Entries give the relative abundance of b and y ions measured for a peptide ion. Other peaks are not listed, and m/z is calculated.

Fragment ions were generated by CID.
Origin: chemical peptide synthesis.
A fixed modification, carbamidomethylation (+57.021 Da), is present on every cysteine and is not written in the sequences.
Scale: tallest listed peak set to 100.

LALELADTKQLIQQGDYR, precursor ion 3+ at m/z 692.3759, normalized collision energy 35
- {298.213, 6} b3
- {319.648, 3} y5^2
- {338.182, 40} y2
- {383.678, 15} y6^2
- {427.255, 20} b4
- {440.220, 11} y7^2
- {453.209, 6} y3
- {496.762, 2} y8^2
- {510.231, 41} y4
- {540.339, 20} b5
- {542.306, 25} b10^2
- {560.791, 7} y9^2
- {598.848, 53} b11^2
- {611.376, 24} b6
- {624.838, 20} y10^2
- {638.289, 41} y5
- {655.390, 51} b12^2
- {675.362, 17} y11^2
- {719.419, 23} b13^2
- {726.403, 11} b7
- {732.876, 52} y12^2
- {766.348, 85} y6
- {768.394, 100} y13^2
- {783.448, 40} b14^2
- {811.959, 3} b15^2
- {824.936, 68} y14^2
- {827.451, 12} b8
- {869.473, 20} b16^2
- {879.432, 22} y7
- {889.458, 50} y15^2
- {946.000, 73} y16^2
- {951.004, 2} b17^2
- {955.546, 10} b9
- {981.518, 11} y17^2
- {992.516, 3} y8
- {1083.604, 16} b10
- {1120.575, 2} y9
- {1196.688, 22} b11
- {1309.773, 14} b12
- {1437.831, 2} b13

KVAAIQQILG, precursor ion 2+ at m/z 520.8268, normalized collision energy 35
- {189.123, 7} y2
- {242.168, 3} b5^2
- {299.208, 2} b3
- {302.207, 1} y3
- {370.245, 8} b4
- {426.769, 18} b8^2
- {430.266, 10} y4
- {483.329, 100} b5
- {558.325, 17} y5
- {611.388, 6} b6
- {671.409, 3} y6
- {739.446, 4} b7
- {742.446, 3} y7
- {813.483, 2} y8
- {852.530, 23} b8
- {912.551, 1} y9

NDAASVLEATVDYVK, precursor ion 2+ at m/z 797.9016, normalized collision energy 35
- {246.181, 2} y2
- {301.114, 13} b3
- {372.151, 9} b4
- {398.216, 8} y7^2
- {409.245, 18} y3
- {459.183, 8} b5
- {462.737, 2} y8^2
- {519.279, 2} y9^2
- {524.271, 37} y4
- {558.252, 17} b6
- {568.814, 4} y10^2
- {612.330, 6} y11^2
- {623.340, 37} y5
- {671.336, 17} b7
- {683.367, 9} y13^2
- {724.388, 51} y6
- {740.880, 12} y14^2
- {800.378, 2} b8
- {871.416, 22} b9
- {924.467, 64} y8
- {972.463, 14} b10
- {1037.551, 100} y9
- {1071.532, 9} b11
- {1136.620, 24} y10
- {1186.559, 16} b12
- {1223.652, 39} y11
- {1294.689, 20} y12
- {1349.622, 8} b13
- {1365.726, 6} y13
- {1448.690, 23} b14

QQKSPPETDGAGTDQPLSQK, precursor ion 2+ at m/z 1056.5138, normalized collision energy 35
- {362.203, 4} y3
- {572.340, 18} y5
- {700.399, 49} y6
- {795.400, 2} b7
- {815.426, 4} y7
- {820.892, 27} y16^2
- {864.408, 14} y17^2
- {928.455, 20} y18^2
- {973.495, 12} y9
- {983.461, 14} b19^2
- {992.485, 6} y19^2
- {1011.474, 14} b9
- {1044.532, 2} y10
- {1101.553, 100} y11
- {1216.580, 8} y12
- {1317.628, 14} y13
- {1412.629, 16} b14
- {1540.687, 4} b15
- {1543.724, 6} y15
- {1640.776, 51} y16
- {1727.808, 14} y17

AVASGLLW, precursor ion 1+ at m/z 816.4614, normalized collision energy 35
- {318.181, 4} y2
- {329.182, 4} b4
- {386.203, 3} b5
- {488.287, 2} y4
- {499.287, 35} b6
- {575.319, 10} y5
- {612.372, 100} b7
- {646.356, 16} y6